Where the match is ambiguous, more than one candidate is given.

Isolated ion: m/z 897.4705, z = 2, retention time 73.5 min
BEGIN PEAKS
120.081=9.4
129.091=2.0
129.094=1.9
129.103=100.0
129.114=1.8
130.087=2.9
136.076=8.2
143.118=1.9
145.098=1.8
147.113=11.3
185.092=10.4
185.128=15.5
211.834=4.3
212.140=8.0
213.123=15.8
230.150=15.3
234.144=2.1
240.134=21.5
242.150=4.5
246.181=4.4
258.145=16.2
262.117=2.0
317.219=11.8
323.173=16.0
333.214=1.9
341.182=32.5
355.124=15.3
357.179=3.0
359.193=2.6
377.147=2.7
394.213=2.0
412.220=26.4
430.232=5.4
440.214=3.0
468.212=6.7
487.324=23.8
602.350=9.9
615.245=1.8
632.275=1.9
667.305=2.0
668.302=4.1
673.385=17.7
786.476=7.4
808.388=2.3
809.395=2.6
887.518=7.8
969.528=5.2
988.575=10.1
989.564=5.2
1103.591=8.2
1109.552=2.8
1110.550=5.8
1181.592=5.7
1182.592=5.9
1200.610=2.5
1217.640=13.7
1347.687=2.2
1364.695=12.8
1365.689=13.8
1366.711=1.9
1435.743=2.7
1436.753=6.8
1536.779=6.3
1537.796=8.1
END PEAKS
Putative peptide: (cam)-VTTAFNDTTIADGIAVK, 65%
Observed mass: 1792.926 Da
Marked peaks: [(120.081, "immonium F"), (129.103, "a1"), (130.087, "y1-NH3"), (147.113, "y1"), (185.128, "IA internal"), (230.150, "a2"), (240.134, "b2-H2O"), (242.150, "GIA internal"), (246.181, "y2"), (258.145, "b2"), (262.117, "FN internal"), (317.219, "y3"), (341.182, "b3-H2O"), (357.179, "IADG internal"), (359.193, "b3"), (377.147, "FND internal"), (412.220, "b4-H2O"), (430.232, "b4"), (487.324, "y5"), (602.350, "y6"), (673.385, "y7"), (786.476, "y8"), (887.518, "y9"), (988.575, "y10"), (1103.591, "y11"), (1200.610, "y12-NH3"), (1217.640, "y12"), (1347.687, "y13-NH3"), (1364.695, "y13"), (1365.689, "y13 isotope"), (1435.743, "y14"), (1536.779, "y15")]

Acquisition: Sample species: Clostridioides difficile 630. Recorded for this sample: strain: 630; material: spores; extract: total spore proteins, urea 8 M. Proteolysis was carried out with trypsin. Which instrument and fragmentation? Q Exactive HF and HCD.